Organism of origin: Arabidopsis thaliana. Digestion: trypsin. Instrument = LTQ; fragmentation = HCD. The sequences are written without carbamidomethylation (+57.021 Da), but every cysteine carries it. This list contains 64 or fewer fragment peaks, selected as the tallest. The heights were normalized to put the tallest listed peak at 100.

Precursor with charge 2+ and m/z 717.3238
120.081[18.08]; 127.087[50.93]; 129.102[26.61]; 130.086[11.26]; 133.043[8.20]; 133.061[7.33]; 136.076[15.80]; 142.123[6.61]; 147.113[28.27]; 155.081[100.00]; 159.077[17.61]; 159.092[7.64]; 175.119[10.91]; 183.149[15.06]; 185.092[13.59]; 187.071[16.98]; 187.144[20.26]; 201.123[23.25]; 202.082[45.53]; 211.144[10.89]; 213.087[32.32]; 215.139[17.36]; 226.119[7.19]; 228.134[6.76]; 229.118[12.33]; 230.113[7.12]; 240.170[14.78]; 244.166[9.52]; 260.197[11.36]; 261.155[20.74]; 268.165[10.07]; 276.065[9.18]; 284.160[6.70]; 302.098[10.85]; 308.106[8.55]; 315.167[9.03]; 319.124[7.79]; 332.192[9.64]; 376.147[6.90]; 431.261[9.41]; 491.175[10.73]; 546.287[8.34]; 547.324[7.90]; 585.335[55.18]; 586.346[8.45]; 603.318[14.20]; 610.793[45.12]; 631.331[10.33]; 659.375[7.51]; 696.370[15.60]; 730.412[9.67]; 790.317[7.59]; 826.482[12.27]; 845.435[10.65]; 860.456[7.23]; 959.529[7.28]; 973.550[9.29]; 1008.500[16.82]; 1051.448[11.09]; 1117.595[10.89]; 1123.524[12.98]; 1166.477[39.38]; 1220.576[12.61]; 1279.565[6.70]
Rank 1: GPIN(+0.98)GGDCDTWLK (very strong, 99%)
Modified residues: deamidation on N4
Elemental formula: C61H92N16O22S
Theoretical neutral mass: 1432.6293 Da
Error: +2.6 ppm
Bond coverage: 6 of 12
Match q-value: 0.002
Protein match: Probable carboxylesterase 8 (CXE8, O64640)
Position in protein: 135-147
Organism: Arabidopsis thaliana
Order not fixed by the main ion series: G1-P2, G5-D9, T10-W11
Peaks accounted for:
127.087,a2
129.102,y1-H2O
130.086,y1-NH3
133.043,immonium C(cam)
147.113,y1
155.081,b2
159.092,immonium W
240.170,a3
260.197,y2
268.165,b3
547.324,y4
1051.448,y9
1166.477,y10
1279.565,y11